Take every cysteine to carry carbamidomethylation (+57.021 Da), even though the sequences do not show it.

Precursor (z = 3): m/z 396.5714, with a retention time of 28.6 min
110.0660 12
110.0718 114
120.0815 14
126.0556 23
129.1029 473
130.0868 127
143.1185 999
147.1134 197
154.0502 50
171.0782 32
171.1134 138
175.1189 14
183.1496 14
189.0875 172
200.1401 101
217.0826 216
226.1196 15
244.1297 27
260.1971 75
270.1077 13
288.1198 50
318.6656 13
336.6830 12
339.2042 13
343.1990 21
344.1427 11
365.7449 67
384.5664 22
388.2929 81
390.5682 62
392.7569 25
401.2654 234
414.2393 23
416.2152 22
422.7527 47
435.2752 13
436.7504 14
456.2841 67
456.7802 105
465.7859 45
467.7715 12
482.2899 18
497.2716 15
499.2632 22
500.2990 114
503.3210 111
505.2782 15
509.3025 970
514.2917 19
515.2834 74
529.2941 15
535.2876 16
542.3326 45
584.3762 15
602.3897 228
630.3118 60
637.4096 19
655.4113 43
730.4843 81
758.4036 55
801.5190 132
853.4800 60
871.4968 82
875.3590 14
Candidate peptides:
1. GLSEAKVDKIK	99%
PTMs: none | Calculated monoisotopic mass: 1186.6921 Da | Mass error: +0.2 ppm | Matched intensity: 83% | Backbone bonds with an ion: 9 of 10 | From protein: Meiotic recombination protein DMC1/LIM15 homolog (DMC1, Q14565) | Observed mass: 1186.692 Da | Residues whose order the peaks leave open: G1-L2
Peak assignments:
| m/z | ion |
|---|---|
| 143.1185 | a2 |
| 509.3025 | y9++ |
| 129.1029 | y1-H2O |
| 401.2654 | y7++ |
| 602.3897 | y5 |
| 217.0826 | SE internal |
| 147.1134 | y1 |
| 189.0875 | SE-CO internal |
| 171.1134 | b2 |
| 801.5190 | y7 |
| 130.0868 | y1-NH3 |
| 500.2990 | y9-H2O++ |
| 503.3210 | y4 |
| 456.7802 | y8-H2O++ |
| 200.1401 | AK internal |
| 388.2929 | y3 |
| 730.4843 | y6 |
| 260.1971 | y2 |
| 456.2841 | VDKI internal |
| 365.7449 | y6++ |
| 390.5682 | parent-H2O+++ |
| 288.1198 | SEA internal |
| 465.7859 | y8++ |
| 244.1297 | DK internal |
| 414.2393 | AKVD internal |
| 416.2152 | SEAK internal |
| 343.1990 | b7++ |
| 584.3762 | y5-H2O |
| 270.1077 | SEA-H2O internal |

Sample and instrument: The sample is from Homo sapiens. Enzyme used for proteolysis: trypsin. Which fragmentation method? HCD.